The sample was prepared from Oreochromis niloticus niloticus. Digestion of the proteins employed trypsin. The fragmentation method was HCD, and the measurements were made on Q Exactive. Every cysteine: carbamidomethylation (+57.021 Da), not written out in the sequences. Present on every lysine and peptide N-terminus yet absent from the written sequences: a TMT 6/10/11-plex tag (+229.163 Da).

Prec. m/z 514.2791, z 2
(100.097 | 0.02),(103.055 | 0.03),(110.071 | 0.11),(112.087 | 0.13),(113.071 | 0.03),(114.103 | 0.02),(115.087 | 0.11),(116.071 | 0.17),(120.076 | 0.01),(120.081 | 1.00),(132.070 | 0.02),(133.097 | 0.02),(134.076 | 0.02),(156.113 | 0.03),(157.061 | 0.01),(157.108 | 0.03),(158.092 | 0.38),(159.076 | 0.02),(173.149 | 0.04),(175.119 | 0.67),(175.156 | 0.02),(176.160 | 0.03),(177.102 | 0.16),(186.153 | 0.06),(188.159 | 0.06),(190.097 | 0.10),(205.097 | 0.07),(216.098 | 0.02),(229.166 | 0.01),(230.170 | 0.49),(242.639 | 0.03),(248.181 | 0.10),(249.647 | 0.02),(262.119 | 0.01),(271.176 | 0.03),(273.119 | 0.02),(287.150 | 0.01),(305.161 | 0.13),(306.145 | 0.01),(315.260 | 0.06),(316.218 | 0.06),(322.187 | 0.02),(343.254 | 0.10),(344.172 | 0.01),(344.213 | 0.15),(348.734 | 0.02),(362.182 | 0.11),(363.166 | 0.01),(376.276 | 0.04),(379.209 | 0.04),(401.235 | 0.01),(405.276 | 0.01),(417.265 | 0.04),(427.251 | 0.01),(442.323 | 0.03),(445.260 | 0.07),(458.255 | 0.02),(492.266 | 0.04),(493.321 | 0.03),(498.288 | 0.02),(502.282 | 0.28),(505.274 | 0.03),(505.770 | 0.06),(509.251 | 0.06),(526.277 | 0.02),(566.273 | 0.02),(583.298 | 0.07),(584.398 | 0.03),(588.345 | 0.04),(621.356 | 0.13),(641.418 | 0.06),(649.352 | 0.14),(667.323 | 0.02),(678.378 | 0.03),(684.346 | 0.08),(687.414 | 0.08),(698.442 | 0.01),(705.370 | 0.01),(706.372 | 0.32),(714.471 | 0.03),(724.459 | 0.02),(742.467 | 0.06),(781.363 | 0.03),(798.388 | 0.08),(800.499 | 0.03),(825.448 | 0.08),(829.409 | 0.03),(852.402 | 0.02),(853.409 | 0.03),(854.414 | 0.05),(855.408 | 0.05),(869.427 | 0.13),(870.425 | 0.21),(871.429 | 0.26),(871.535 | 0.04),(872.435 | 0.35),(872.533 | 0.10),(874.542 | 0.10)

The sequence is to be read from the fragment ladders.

With m/z 514.2791 and charge 2+, the precursor has a neutral mass of 1026.544 Da.

y ladder from the C-terminus, baseline water + proton = 19.018:
y1 175.119: +156.101 = R
y2 322.187: +147.068 = F
y3 379.209: +57.022 = G
y4 526.277: +147.068 = F
y5 583.298: +57.021 = G
y6 684.346: +101.048 = T
Delta (MH+ - last y): 343.20 = N with the terminal +229.16

In the b series, reading runs from the N-terminus and begins at a proton (1.007):
b1 344.213: +343.206 = N with the terminal +229.16
b2 445.260: +101.047 = T
b3 502.282: +57.022 = G
b4 649.352: +147.070 = F
b5 706.372: +57.020 = G
Last b ion to whole peptide (MH+, less water): 303.17 = possibly F + R (order not shown)

Sequence matched: NTGFGFR (theoretical mass 1026.545 Da).

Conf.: 99%
Ions assigned: 112.087 is immonium R-NH3 | 120.081 is immonium F | 157.108 is y1-H2O | 158.092 is y1-NH3 | 159.076 is internal-TG | 175.119 is y1 | 177.102 is internal-GF-CO | 205.097 is internal-GF | 230.170 is whole tag | 262.119 is internal-GFG | 305.161 is y2-NH3 | 306.145 is internal-TGF | 316.218 is a1 | 322.187 is y2 | 344.213 is b1 | 362.182 is y3-NH3 | 363.166 is internal-TGFG | 379.209 is y3 | 417.265 is a2 | 427.251 is b2-H2O | 445.260 is b2 | 502.282 is b3 | 505.274 is p-H2O 2+ | 505.770 is p-NH3 2+ | 509.251 is y4-NH3 | 526.277 is y4 | 566.273 is y5-NH3 | 583.298 is y5 | 621.356 is a4 | 649.352 is b4 | 667.323 is y6-NH3 | 678.378 is a5 | 684.346 is y6 | 706.372 is b5